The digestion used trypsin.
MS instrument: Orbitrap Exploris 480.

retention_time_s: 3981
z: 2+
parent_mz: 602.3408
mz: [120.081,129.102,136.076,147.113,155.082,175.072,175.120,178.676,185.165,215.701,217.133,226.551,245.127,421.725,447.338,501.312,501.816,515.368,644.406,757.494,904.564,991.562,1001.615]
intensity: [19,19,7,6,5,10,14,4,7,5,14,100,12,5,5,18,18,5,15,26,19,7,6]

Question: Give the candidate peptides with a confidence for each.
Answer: DSPFLEVLKR
Probability: 0.99

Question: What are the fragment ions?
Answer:
757.494 → y6
120.081 → imm(F)
904.564 → y7
501.816 → y8 2+ isotope
501.312 → y8 2+
644.406 → y5
175.120 → y1
175.072 → a2
1001.615 → y8
515.368 → y4

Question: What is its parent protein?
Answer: Histidine kinase/HSP90-like ATPase domain-containing protein (FOMPIDRAFT_1109676, S8EQ62, Fomitopsis schrenkii), residues 477 to 486.

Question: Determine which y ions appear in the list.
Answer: y1, y4, y5, y6, y7 and y8.